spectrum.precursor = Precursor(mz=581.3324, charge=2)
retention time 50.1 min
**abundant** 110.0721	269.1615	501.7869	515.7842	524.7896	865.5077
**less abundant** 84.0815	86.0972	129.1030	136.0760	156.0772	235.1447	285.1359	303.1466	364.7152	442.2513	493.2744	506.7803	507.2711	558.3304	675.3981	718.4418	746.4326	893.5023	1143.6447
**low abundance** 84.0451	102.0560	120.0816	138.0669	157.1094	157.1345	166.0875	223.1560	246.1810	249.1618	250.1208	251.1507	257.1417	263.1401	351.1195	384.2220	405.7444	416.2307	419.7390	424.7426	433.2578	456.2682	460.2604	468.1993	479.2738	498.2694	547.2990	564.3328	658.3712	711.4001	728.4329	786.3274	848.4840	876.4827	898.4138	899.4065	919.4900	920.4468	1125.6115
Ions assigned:
- 269.1615: y2 +HI
- 416.2307: y3 +F
- 433.2578: b3 +RYL
- 547.2990: b4 +N
- 675.3981: b5 +K
- 746.4326: b6 +A
- 893.5023: b7 +F
- 515.7842: b8++ +H
- 251.1507: y2-H2O
- 303.1466: b2-NH3
- 658.3712: b5-NH3
- 364.7152: b6-H2O++
- 876.4827: b7-NH3
- 506.7803: b8-H2O++
- 507.2711: b8-NH3++
- 718.4418: a6
- 865.5077: a7
- 257.1417: FH-CO internal
- 285.1359: FH internal
- 84.0815: immonium K-NH3
- 86.0972: immonium L/I
- 110.0721: immonium H
- 120.0816: immonium F
- 136.0760: immonium Y
Peptide call: RYLNKAFHI, 0.99
Modifications: none
Formula: C55H84N16O12
Mass error: +4.1 ppm
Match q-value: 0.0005
Source protein: Condensin-2 complex subunit D3 (NCAPD3, P42695)
Location: 683-691
Precursor neutral mass: 1160.650 Da

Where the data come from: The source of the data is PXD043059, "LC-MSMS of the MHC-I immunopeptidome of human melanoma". The sample was obtained from Homo sapiens. Sample conditions: extract: MHC class I immunoprecipitated peptides. These peptides were analyzed without prior protease digestion. Instrument for these spectra: orbitrap.